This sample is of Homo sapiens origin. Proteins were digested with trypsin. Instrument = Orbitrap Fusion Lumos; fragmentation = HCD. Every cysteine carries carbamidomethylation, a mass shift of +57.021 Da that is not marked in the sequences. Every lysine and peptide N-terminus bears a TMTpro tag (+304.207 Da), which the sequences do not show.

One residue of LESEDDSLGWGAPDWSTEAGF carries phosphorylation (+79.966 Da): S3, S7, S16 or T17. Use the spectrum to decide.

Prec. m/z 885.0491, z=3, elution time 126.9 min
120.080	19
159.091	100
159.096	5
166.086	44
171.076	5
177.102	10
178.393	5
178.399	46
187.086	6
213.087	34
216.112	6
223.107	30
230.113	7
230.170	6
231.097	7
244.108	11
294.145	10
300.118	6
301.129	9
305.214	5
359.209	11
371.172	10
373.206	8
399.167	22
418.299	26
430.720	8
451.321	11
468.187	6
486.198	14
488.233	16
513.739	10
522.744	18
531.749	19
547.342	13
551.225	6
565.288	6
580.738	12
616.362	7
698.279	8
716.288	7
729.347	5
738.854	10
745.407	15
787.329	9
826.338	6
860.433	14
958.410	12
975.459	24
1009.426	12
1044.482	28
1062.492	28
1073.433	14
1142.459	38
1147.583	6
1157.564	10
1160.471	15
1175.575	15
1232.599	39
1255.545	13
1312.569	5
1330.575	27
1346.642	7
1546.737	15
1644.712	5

The modification lies on S3, hence LES[+79.9663]EDDSLGWGAPDWSTEAGF. Looking at b5 at 958.410 and b6 at 1073.433, the match is with S3, not with S7. S3 accounts for b6 at 1073.433, b7 at 1160.471 and b9 at 1330.575, which S16 cannot do. The ions b6 at 1073.433, b7 at 1160.471 and b9 at 1330.575 fit S3 and not T17.

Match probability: 99%
Identified fragments:
- y1 +F, 166.086
- y2 +G, 223.107
- y3 +A, 294.145
- y9, 1009.426
- b1 +L, 418.299
- b2 +E, 547.342
- b5 +S[+79.9663]ED, 958.410
- b6 +D, 1073.433
- b7 +S, 1160.471
- b9 +LG, 1330.575
- b12 +WGA, 1644.712
- b3-H3PO4, 616.362
- b4-H3PO4, 745.407
- b5-H3PO4, 860.433
- b6-H3PO4, 975.459
- b7-H3PO4, 1062.492
- b7-H2O, 1142.459
- b8-H3PO4, 1175.575
- b8-H2O, 1255.545
- b9-H3PO4, 1232.599
- b9-H2O, 1312.569
- b12-H3PO4, 1546.737
- internal PD, 213.087
- internal GW-CO, 216.112
- internal TE, 231.097
- internal GW, 244.108
- internal GWG, 301.129
- internal PDW, 399.167
- internal PDWS, 486.198
- internal PDWSTE, 716.288
- immonium F, 120.080
- immonium W, 159.091
- cleaved tag, 305.214